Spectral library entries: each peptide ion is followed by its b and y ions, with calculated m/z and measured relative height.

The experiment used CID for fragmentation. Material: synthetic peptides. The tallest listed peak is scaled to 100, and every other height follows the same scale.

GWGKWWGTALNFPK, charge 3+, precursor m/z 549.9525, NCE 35
244.108 32 b2
244.166 32 y2
253.142 1 y4^2+
301.130 1 b3
308.156 1 b5^2+
309.684 1 y5^2+
345.203 4 y6^2+
391.234 2 y3
395.727 7 y7^2+
401.195 4 b6^2+
424.237 3 y8^2+
429.224 4 b4
429.706 4 b7^2+
480.230 9 b8^2+
505.277 14 y4
515.748 15 b9^2+
517.277 3 y9^2+
572.290 4 b10^2+
610.317 1 y10^2+
615.304 2 b5
618.361 26 y5
629.312 2 b11^2+
674.364 3 y11^2+
689.398 15 y6
702.846 100 b12^2+
702.875 100 y12^2+
751.372 2 b13^2+
790.446 5 y7
795.914 1 y13^2+
801.383 6 b6
847.467 3 y8
858.405 4 b7
959.452 2 b8
1030.489 1 b9
1033.547 1 y9
1143.573 1 b10
1219.626 1 y10

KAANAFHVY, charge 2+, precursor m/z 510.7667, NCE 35
182.081 4 y1
193.113 1 b4^2+
200.139 1 b2
228.632 1 b5^2+
271.176 1 b3
281.150 11 y2
283.142 1 y4^2+
302.166 1 b6^2+
370.696 100 b7^2+
385.219 1 b4
418.208 5 y3
420.230 72 b8^2+
446.719 1 y8^2+
456.257 2 b5
565.277 4 y4
603.325 11 b6
636.314 3 y5
740.384 44 b7
750.357 3 y6
821.394 9 y7
839.452 2 b8
892.431 14 y8

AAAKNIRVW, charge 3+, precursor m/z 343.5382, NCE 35
143.081 11 b2
171.610 1 b4^2+
205.097 4 y1
214.119 1 b3
228.632 1 b5^2+
285.174 1 b6^2+
287.179 1 y4^2+
304.166 2 y2
342.214 1 b4
344.200 1 y5^2+
363.224 6 b7^2+
408.248 2 y6^2+
412.759 13 b8^2+
443.767 100 y7^2+
456.257 1 b5
460.267 3 y3
479.285 35 y8^2+
569.341 1 b6
573.351 1 y4
687.394 1 y5
725.442 1 b7
815.489 1 y6

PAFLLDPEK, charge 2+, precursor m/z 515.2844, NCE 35
147.113 1 y1
169.097 16 b2
276.155 2 y2
301.163 1 y5^2+
316.166 22 b3
373.208 100 y3
429.250 23 b4
431.239 3 y7^2+
466.758 1 y8^2+
488.235 27 y4
542.334 19 b5
601.319 39 y5
657.361 91 b6
714.403 31 y6
754.413 1 b7
861.472 82 y7
883.456 8 b8
932.509 15 y8

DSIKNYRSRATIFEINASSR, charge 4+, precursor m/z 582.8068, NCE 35
175.095 3 y3^2+
175.119 3 y1
203.066 1 b2
262.151 3 y2
293.156 1 b7^3+
316.150 1 b3
322.166 1 b8^3+
324.177 4 y6^2+
349.183 18 y3
397.879 2 b10^3+
420.220 30 y4
431.562 3 b11^3+
439.230 2 b7^2+
444.245 4 b4
455.581 3 y12^3+
462.233 3 y8^2+
469.256 3 b12^3+
482.746 4 b8^2+
518.279 14 b13^3+
518.775 6 y9^2+
534.263 65 y5
558.288 14 b5
561.293 98 b14^3+
569.299 25 y10^2+
590.980 3 y15^3+
596.315 2 b10^2+
598.988 18 b15^3+
604.817 10 y11^2+
628.994 18 y16^3+
637.002 39 b16^3+
647.347 20 y6
660.681 14 b17^3+
671.692 25 y17^3+
682.868 5 y12^2+
689.692 11 b18^3+
709.387 9 y18^3+
721.352 3 b6
726.384 5 y13^2+
738.398 7 y19^3+
776.915 12 b13^2+
804.434 4 y14^2+
841.436 100 b14^2+
877.453 1 b7
885.966 1 y15^2+
897.979 27 b15^2+
923.458 1 y8
942.987 1 y16^2+
955.000 8 b16^2+
964.485 1 b8
990.518 1 b17^2+
1036.542 1 y9
1063.577 1 y18^2+
1191.623 1 b10

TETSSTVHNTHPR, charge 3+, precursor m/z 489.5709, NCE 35
175.119 1 y1
205.119 1 y3^2+
231.098 14 b2
255.643 1 y4^2+
272.172 2 y2
312.664 1 y5^2+
332.145 2 b3
381.194 1 y6^2+
409.231 1 y3
419.177 1 b4
481.252 4 y8^2+
506.209 1 b5
510.278 1 y4
524.768 4 y9^2+
568.284 10 y10^2+
618.808 100 y11^2+
624.321 1 y5
706.325 1 b7
761.380 1 y6

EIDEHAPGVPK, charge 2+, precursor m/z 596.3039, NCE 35
243.134 2 b2
244.166 60 y2
249.158 2 y5^2+
343.234 2 y3
348.153 1 b6^2+
353.206 9 y7^2+
358.161 2 b3
396.680 1 b7^2+
400.255 3 y4
417.727 11 y8^2+
425.190 1 b8^2+
475.241 40 y9^2+
487.203 4 b4
497.308 62 y5
523.251 3 b10^2+
531.783 19 y10^2+
568.345 37 y6
624.262 16 b5
695.299 43 b6
705.404 26 y7
792.352 1 b7
834.447 11 y8
849.374 2 b8
948.442 100 b9
949.474 48 y9
1045.495 2 b10
1062.558 1 y10

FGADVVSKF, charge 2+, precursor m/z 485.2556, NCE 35
166.086 42 y1
205.097 49 b2
276.134 24 b3
290.179 1 y5^2+
294.181 41 y2
381.213 78 y3
383.211 4 y7^2+
391.161 53 b4
402.716 30 b8^2+
411.721 4 y8^2+
480.282 22 y4
490.230 12 b5
579.350 47 y5
589.298 64 b6
676.330 26 b7
694.377 64 y6
765.414 59 y7
804.425 100 b8
822.436 43 y8

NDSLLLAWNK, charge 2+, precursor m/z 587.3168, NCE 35
230.077 20 b2
261.156 15 y2
316.182 1 y5^2+
317.109 8 b3
372.724 1 y6^2+
429.266 5 y7^2+
430.193 22 b4
447.235 63 y3
472.782 10 y8^2+
518.272 100 y4
530.295 10 y9^2+
543.277 42 b5
631.356 83 y5
656.361 53 b6
727.398 41 b7
744.440 87 y6
857.524 31 y7
913.478 22 b8
944.556 48 y8
1027.521 11 b9
1059.583 2 y9

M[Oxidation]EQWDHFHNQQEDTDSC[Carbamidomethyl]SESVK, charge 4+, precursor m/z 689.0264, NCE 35
231.632 2 y4^2+
246.181 2 y2
275.148 1 y5^2+
277.085 1 b2
333.213 8 y3
355.163 5 y6^2+
376.484 1 b8^3+
398.679 13 y7^2+
405.144 3 b3
414.498 2 b9^3+
456.192 7 y8^2+
457.184 10 b10^3+
462.256 12 y4
495.692 1 b7^2+
499.870 6 b11^3+
506.716 5 y9^2+
542.885 28 b12^3+
549.288 38 y5
564.222 5 b8^2+
564.230 5 y10^2+
581.227 39 b13^3+
588.576 5 y15^3+
591.223 5 b4
614.909 31 b14^3+
628.751 2 y11^2+
637.599 5 y16^3+
653.252 100 b15^3+
682.262 15 b16^3+
683.285 4 y17^3+
685.273 1 b10^2+
706.250 1 b5
709.319 31 y6
749.302 14 b11^2+
756.810 1 y13^2+
764.617 6 b18^3+
796.351 42 y7
807.631 6 b19^3+
813.823 24 b12^2+
813.831 24 y14^2+
826.340 3 y20^3+
836.641 11 b20^3+
843.309 1 b6
869.354 8 y21^3+
869.664 8 b21^3+
871.337 33 b13^2+
911.378 21 y8
921.860 19 b14^2+
979.374 35 b15^2+
990.377 3 b7
1012.425 4 y9
1022.890 8 b16^2+
1127.436 2 b8
1127.452 2 y10
1146.421 1 b18^2+
1256.495 1 y11

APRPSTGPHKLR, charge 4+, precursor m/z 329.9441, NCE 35
163.103 1 b3^2+
169.097 1 b2
175.119 1 y1
185.124 1 y4^3+
208.653 1 y3^2+
211.629 1 b4^2+
217.475 1 y5^3+
255.145 1 b5^2+
270.164 1 y7^3+
277.182 1 y4^2+
288.203 1 y2
299.175 1 y8^3+
301.159 1 b9^3+
305.669 1 b6^2+
325.198 1 b3
334.180 1 b7^2+
343.858 1 b10^3+
354.219 2 y6^2+
381.552 1 b11^3+
382.706 1 b8^2+
383.560 10 y10^3+
404.743 3 y7^2+
415.911 100 y11^3+
416.298 100 y3
448.259 1 y8^2+
451.236 1 b9^2+
496.785 1 y9^2+
509.283 1 b5
553.357 1 y4
610.331 1 b6
650.410 1 y5

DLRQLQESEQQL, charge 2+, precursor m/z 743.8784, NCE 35
229.118 1 b2
260.160 6 y2
385.219 7 b3
388.219 5 y3
442.235 1 b7^2+
485.751 2 b8^2+
513.278 4 b4
517.262 3 y4
550.273 4 b9^2+
604.294 16 y5
614.302 20 b10^2+
626.362 19 b5
629.823 4 y10^2+
678.331 100 b11^2+
686.365 2 y11^2+
733.336 14 y6
754.421 33 b6
861.395 11 y7
883.463 41 b7
970.495 15 b8
974.479 3 y8
1099.538 28 b9
1102.537 5 y9
1227.596 27 b10
1258.639 1 y10
1355.655 1 b11